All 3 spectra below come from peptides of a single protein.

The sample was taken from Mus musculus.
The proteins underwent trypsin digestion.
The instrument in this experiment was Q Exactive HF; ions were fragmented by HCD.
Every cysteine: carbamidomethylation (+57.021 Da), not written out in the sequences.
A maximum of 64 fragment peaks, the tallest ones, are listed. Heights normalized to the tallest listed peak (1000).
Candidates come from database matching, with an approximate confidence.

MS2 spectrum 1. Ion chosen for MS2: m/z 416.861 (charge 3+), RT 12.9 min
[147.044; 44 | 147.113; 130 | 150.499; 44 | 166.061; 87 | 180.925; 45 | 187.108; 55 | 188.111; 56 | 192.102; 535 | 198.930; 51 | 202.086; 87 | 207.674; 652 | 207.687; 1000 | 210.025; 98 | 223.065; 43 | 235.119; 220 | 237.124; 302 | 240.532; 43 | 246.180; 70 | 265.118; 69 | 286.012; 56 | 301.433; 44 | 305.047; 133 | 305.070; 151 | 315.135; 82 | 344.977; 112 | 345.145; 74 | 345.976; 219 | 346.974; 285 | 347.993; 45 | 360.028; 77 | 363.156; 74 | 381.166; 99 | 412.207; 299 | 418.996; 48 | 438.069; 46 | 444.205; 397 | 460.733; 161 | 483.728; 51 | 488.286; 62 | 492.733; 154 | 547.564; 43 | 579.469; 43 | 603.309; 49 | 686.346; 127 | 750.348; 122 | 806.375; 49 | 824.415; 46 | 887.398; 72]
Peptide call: YTPHM[+15.9949]DNQVK
Match confidence: 99%
Peaks accounted for:
[147.044; 44 ? | 147.113; 130 y1 | 150.499; 44 ? | 166.061; 87 ? | 180.925; 45 ? | 187.108; 55 ? | 188.111; 56 ? | 192.102; 535 ? | 198.930; 51 ? | 202.086; 87 ? | 207.674; 652 ? | 207.687; 1000 ? | 210.025; 98 ? | 223.065; 43 ? | 235.119; 220 ? | 237.124; 302 a2 | 240.532; 43 ? | 246.180; 70 y2 | 265.118; 69 b2 | 286.012; 56 ? | 301.433; 44 ? | 305.047; 133 ? | 305.070; 151 ? | 315.135; 82 ? | 344.977; 112 ? | 345.145; 74 ? | 345.976; 219 ? | 346.974; 285 ? | 347.993; 45 ? | 360.028; 77 ? | 363.156; 74 ? | 381.166; 99 ? | 412.207; 299 y7-CH4SO++ | 418.996; 48 ? | 438.069; 46 ? | 444.205; 397 y7++ | 460.733; 161 y8-CH4SO++ | 483.728; 51 y8-H2O++ | 488.286; 62 y4 | 492.733; 154 y8++ | 547.564; 43 ? | 579.469; 43 ? | 603.309; 49 y5 | 686.346; 127 y6-CH4SO | 750.348; 122 y6 | 806.375; 49 ? | 824.415; 46 ? | 887.398; 72 y7]

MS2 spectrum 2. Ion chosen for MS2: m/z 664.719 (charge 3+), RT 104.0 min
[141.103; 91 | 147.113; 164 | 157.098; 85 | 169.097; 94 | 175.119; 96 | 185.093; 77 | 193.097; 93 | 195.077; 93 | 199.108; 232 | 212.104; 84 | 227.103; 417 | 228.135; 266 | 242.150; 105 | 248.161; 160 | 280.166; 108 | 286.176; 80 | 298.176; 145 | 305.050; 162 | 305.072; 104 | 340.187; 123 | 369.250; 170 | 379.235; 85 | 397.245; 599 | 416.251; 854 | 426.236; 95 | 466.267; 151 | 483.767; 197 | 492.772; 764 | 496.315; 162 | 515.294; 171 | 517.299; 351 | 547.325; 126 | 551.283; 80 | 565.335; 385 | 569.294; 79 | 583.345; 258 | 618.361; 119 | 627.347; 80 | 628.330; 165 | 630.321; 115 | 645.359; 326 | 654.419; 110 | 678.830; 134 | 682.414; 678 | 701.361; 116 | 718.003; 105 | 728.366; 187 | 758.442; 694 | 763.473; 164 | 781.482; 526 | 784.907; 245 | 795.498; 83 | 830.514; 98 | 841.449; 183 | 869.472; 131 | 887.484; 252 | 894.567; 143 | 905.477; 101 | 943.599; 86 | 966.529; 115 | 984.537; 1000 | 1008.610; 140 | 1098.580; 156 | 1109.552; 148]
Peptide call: VPSLVSVVINPELQTPATK
Match confidence: 99%
Peaks accounted for:
[141.103; 91 int PA-CO | 147.113; 164 y1 | 157.098; 85 int PS-CO | 169.097; 94 int PA | 175.119; 96 ? | 185.093; 77 int PS | 193.097; 93 ? | 195.077; 93 ? | 199.108; 232 int TP | 212.104; 84 int NP | 227.103; 417 int PE | 228.135; 266 int IN | 242.150; 105 int LQ | 248.161; 160 y2 | 280.166; 108 int PSL-H2O | 286.176; 80 int VSV | 298.176; 145 int PSL | 305.050; 162 ? | 305.072; 104 ? | 340.187; 123 int PEL | 369.250; 170 a4 | 379.235; 85 b4-H2O | 397.245; 599 b4 | 416.251; 854 y4 | 426.236; 95 ? | 466.267; 151 ? | 483.767; 197 y9-H2O++ | 492.772; 764 y9++ | 496.315; 162 b5 | 515.294; 171 ? | 517.299; 351 y5 | 547.325; 126 ? | 551.283; 80 ? | 565.335; 385 b6-H2O | 569.294; 79 int PELQT | 583.345; 258 b6 | 618.361; 119 ? | 627.347; 80 y6-H2O | 628.330; 165 y6-NH3 | 630.321; 115 ? | 645.359; 326 y6 | 654.419; 110 a7 | 678.830; 134 ? | 682.414; 678 b7 | 701.361; 116 ? | 718.003; 105 ? | 728.366; 187 ? | 758.442; 694 y7 | 763.473; 164 b8-H2O | 781.482; 526 b8 | 784.907; 245 ? | 795.498; 83 ? | 830.514; 98 ? | 841.449; 183 ? | 869.472; 131 y8-H2O | 887.484; 252 y8 | 894.567; 143 b9 | 905.477; 101 ? | 943.599; 86 ? | 966.529; 115 y9-H2O | 984.537; 1000 y9 | 1008.610; 140 b10 | 1098.580; 156 y10 | 1109.552; 148 ?]

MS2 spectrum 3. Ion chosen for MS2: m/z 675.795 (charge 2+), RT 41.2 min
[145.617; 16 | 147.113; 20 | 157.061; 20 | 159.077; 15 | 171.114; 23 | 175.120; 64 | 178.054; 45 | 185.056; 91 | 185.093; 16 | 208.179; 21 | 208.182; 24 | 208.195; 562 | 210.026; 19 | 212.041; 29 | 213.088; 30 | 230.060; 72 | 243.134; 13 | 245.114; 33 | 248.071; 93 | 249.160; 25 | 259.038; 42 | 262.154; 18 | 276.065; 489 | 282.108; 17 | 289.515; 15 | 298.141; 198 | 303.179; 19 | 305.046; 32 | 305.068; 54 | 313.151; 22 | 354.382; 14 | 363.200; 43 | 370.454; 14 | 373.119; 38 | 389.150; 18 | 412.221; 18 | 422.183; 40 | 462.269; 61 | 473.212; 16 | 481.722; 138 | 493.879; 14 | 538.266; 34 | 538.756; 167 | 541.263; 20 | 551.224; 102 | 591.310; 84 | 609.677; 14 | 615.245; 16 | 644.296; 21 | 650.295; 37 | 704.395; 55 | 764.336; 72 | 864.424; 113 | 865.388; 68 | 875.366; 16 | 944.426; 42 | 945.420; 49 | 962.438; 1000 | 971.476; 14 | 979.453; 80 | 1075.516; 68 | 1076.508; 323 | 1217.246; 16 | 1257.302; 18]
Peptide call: DCLPTNVECSR
Match confidence: 99%
Peaks accounted for:
[145.617; 16 ? | 147.113; 20 ? | 157.061; 20 ? | 159.077; 15 ? | 171.114; 23 ? | 175.120; 64 y1 | 178.054; 45 ? | 185.056; 91 ? | 185.093; 16 ? | 208.179; 21 ? | 208.182; 24 ? | 208.195; 562 ? | 210.026; 19 ? | 212.041; 29 ? | 213.088; 30 ? | 230.060; 72 ? | 243.134; 13 ? | 245.114; 33 ? | 248.071; 93 a2 | 249.160; 25 ? | 259.038; 42 ? | 262.154; 18 y2 | 276.065; 489 b2 | 282.108; 17 ? | 289.515; 15 ? | 298.141; 198 ? | 303.179; 19 ? | 305.046; 32 ? | 305.068; 54 ? | 313.151; 22 int PTN | 354.382; 14 ? | 363.200; 43 ? | 370.454; 14 ? | 373.119; 38 ? | 389.150; 18 b3 | 412.221; 18 int PTNV | 422.183; 40 y3 | 462.269; 61 ? | 473.212; 16 y8-NH3++ | 481.722; 138 y8++ | 493.879; 14 ? | 538.266; 34 y9++ | 538.756; 167 ? | 541.263; 20 int PTNVE | 551.224; 102 y4 | 591.310; 84 ? | 609.677; 14 ? | 615.245; 16 ? | 644.296; 21 ? | 650.295; 37 y5 | 704.395; 55 ? | 764.336; 72 y6 | 864.424; 113 ? | 865.388; 68 y7 | 875.366; 16 ? | 944.426; 42 y8-H2O | 945.420; 49 y8-NH3 | 962.438; 1000 y8 | 971.476; 14 ? | 979.453; 80 ? | 1075.516; 68 y9 | 1076.508; 323 ? | 1217.246; 16 ? | 1257.302; 18 ?]

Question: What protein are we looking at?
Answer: Reelin (Reln, Q60841).